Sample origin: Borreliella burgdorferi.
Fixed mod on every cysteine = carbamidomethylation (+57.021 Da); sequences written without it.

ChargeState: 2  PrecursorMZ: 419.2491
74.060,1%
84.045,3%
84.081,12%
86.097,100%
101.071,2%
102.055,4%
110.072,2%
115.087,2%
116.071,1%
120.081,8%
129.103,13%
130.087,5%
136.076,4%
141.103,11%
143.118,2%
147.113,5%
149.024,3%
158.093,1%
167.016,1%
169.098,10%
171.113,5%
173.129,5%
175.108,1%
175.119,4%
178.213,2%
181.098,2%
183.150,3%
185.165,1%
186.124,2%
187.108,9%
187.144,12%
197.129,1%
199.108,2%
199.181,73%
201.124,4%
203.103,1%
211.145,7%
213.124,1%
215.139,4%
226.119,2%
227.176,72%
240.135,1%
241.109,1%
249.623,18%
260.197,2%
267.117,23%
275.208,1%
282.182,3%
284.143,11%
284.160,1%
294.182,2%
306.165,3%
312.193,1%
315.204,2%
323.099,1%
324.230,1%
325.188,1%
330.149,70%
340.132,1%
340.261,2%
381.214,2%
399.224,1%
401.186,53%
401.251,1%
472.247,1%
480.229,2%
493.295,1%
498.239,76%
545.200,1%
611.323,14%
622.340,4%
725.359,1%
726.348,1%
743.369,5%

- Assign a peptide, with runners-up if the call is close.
  LILT(ph)GLK
Probability: 95%

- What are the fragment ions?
  86.10 = imm. L/I | 498.24 = y4 | 199.18 = a2 | 227.18 = b2 | 249.62 = y4^2 | 611.32 = y5 | 129.10 = y1-18 | 84.08 = imm. K-17 | 147.11 = y1 | 130.09 = y1-17 | 171.11 = internal-GL | 306.17 = y5^2 | 143.12 = internal-GL-28 | 260.20 = y2 | 480.23 = y4-18 | 340.26 = b3 | 241.11 = y4-17^2

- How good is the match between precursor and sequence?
  The calculated value is m/z 419.2459, and the resulting error is +7.6 ppm.

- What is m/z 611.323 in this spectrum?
  m/z 611.323 is identified as y5, representing the last 5 residues (LTGLK), charge 1+.